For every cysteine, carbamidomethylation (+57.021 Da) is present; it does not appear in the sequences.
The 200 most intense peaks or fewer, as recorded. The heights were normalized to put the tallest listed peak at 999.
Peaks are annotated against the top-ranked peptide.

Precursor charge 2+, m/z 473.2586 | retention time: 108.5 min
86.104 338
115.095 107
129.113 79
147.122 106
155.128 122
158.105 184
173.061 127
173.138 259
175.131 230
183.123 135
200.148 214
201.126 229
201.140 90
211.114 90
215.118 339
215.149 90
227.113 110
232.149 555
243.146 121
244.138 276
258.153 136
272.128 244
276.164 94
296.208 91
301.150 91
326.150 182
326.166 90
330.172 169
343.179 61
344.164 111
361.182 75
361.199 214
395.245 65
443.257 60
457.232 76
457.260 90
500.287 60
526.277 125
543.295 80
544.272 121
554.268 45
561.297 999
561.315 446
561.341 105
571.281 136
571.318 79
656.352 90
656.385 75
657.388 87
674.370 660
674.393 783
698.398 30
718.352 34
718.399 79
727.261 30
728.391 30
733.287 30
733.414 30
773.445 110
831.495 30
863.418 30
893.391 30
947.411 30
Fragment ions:
* 361.182 = y3 +EGR
* 561.297 = y5 +SL
* 674.393 = y6 +L
* 773.445 = y7 +V
* 272.128 = b3 +DGV
* 343.179 = y3-18
* 457.232 = y4-17
* 543.295 = y5-18
* 544.272 = y5-17
* 656.385 = y6-18
* 129.113 = Imm-R
Ranked matches:
- DGVLSLEGR 0.95
Mods: none
Theoretical neutral mass: 944.4927 Da
Share of listed intensity explained: 27%
Precursor neutral mass: 944.503 Da
Order taken from the database: D1-G2, S5-L6, E7-R9

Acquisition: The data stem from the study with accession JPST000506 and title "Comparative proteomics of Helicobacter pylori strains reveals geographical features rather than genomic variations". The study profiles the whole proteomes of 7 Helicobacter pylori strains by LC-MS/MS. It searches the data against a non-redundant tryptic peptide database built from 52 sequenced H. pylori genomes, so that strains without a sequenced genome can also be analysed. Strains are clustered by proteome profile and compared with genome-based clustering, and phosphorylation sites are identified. Recorded for this sample: organism: Helicobacter pylori. The protease used was trypsin.